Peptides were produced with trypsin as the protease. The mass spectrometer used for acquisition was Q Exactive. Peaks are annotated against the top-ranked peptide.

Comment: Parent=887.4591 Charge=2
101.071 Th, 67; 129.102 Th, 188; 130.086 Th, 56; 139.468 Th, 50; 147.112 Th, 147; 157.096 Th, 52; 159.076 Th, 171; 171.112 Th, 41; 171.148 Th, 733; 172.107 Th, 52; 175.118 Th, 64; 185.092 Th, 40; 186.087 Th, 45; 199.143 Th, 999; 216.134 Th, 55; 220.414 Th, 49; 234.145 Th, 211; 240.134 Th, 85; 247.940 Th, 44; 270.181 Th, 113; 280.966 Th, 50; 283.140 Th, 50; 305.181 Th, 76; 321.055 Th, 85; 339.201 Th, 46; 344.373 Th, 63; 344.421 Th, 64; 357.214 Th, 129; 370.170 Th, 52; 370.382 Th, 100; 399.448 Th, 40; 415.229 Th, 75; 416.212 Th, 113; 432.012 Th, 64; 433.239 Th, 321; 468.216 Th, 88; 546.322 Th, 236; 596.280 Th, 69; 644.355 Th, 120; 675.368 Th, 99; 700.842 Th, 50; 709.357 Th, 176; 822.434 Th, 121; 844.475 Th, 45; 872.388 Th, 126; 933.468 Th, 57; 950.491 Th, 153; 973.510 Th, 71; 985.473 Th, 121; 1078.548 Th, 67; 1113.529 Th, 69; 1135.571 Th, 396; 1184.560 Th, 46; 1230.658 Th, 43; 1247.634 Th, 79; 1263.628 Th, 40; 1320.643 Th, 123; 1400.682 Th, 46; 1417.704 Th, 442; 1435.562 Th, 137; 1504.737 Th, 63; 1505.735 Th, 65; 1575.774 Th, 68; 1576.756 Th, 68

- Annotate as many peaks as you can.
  {"immonium Q": 101.071, "y1-H2O": 129.102, "y1-NH3": 130.086, "y1": 147.112, "internal SP-CO": 157.096, "internal AS": 159.076, "internal VA": 171.112, "a2": 171.148, "internal SP": 185.092, "internal GQ": 186.087, "b2": 199.143, "y2-H2O": 216.134, "y2": 234.145, "b3": 270.181, "internal PGQ": 283.140, "y3": 305.181, "b4-H2O": 339.201, "b4": 357.214, "internal SPGQ": 370.170, "y4-H2O": 415.229, "y4-NH3": 416.212, "y4": 433.239, "internal PGQGQ": 468.216, "y5": 546.322, "internal PGQGQQ": 596.280, "y6": 675.368, "y13-NH3++": 700.842, "y13++": 709.357, "y7": 822.434, "y8-NH3": 933.468, "y8": 950.491, "y9": 1078.548, "y10": 1135.571, "y11": 1263.628, "y12": 1320.643, "y13-NH3": 1400.682, "y13": 1417.704, "y14": 1504.737, "y14 isotope": 1505.735, "y15": 1575.774}

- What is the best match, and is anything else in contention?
  VVASPGQGQQFEIQASK
Confidence: 99%